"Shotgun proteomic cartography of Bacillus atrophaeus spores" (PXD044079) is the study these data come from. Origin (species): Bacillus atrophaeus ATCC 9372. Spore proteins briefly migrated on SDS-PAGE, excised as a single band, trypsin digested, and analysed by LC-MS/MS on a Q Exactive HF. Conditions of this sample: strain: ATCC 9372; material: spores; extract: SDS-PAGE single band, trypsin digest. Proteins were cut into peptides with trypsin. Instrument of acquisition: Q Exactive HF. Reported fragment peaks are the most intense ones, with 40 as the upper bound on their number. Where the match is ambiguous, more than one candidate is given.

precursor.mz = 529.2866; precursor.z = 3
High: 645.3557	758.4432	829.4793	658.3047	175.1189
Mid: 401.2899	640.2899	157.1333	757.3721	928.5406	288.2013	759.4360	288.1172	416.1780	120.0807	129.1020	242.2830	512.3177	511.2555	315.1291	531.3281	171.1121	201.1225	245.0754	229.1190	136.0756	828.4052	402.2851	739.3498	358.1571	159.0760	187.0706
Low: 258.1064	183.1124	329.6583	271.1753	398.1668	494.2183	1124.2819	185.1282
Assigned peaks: 175.1189 -> y1+ | 288.2013 -> y2+ | 401.2899 -> y3+ | 645.3557 -> y5+ | 758.4432 -> y6+ | 829.4793 -> y7+ | 928.5406 -> y8+ | 159.0760 -> b2+ | 288.1172 -> b3+ | 416.1780 -> b4+ | 658.3047 -> b6+ | 757.3721 -> b7+ | 828.4052 -> b8+ | 271.1753 -> y2-NH3+ | 512.3177 -> y4-H2O+ | 398.1668 -> b4-H2O+ | 511.2555 -> b5-H2O+ | 640.2899 -> b6-H2O+ | 739.3498 -> b7-H2O+ | 157.1333 -> int. AL-CO | 171.1121 -> int. VA | 185.1282 -> int. AL | 187.0706 -> int. GE | 201.1225 -> int. EV-CO | 229.1190 -> int. EV | 245.0754 -> int. DE | 258.1064 -> int. EQ | 315.1291 -> int. GEQ
Interpretation: TGEQLEVALDELIR, very strong, 99%
Mods: none
Formula: C68H116N18O25
Monoisotopic mass: 1584.8359 Da
Precursor mass error: +1.3 ppm
Share of listed intensity explained: 83%
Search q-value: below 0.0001
Protein: Histidine--tRNA ligase (hisS, A0ABM5LZI4)
Location: 403-416
Observed mass: 1584.838 Da
Stretches of unproven order: T1-G2, L5-E6, D10-E11